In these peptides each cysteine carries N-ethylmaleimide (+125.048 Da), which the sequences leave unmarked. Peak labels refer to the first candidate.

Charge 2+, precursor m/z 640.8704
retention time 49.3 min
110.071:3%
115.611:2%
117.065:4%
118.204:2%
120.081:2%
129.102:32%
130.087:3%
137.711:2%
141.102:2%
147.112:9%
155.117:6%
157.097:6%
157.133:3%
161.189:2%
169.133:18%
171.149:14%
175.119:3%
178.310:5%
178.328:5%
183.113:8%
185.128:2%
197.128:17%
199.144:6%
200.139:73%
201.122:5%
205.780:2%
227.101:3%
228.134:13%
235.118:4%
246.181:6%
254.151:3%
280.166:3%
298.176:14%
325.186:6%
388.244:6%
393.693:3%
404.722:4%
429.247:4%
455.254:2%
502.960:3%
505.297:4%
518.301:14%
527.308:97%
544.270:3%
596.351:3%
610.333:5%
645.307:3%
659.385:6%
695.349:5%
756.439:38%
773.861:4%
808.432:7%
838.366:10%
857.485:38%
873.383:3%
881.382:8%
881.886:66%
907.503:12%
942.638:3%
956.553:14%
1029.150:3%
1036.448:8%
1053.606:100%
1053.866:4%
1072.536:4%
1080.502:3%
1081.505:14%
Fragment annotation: y1 (147.112), y2 (246.181), y5 (659.385), y6 (756.439), y7 (857.485), y7²⁺ (429.247), y8 (956.553), y9 (1053.606), y9²⁺ (527.308), b2 (228.134), b3 (325.186), y1-H2O (129.102), y1-NH3 (130.087), y4-NH3 (505.297), y9-H2O²⁺ (518.301), a2 (200.139), int PV-CO (169.133), int VT-H2O (183.113), int PV (197.128), int VT (201.122), int PH (235.118), int PVT-H2O (280.166), int PVT (298.176), int PHYLV (610.333), int PVTPHY (695.349), imm. H (110.071)
Possible sequences:
- NLPVTPHYLVK	very strong
Explained intensity: 68%; Peptide ends: one end was not made by the enzyme; Stretches of unproven order: N1-L2, H7-L9

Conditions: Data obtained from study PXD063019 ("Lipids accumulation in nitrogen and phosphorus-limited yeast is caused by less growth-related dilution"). Species in the dataset: Yarrowia lipolytica and Rhodotorula toruloides. Enzymatic digestion was performed using trypsin. The spectra were recorded with HCD fragmentation.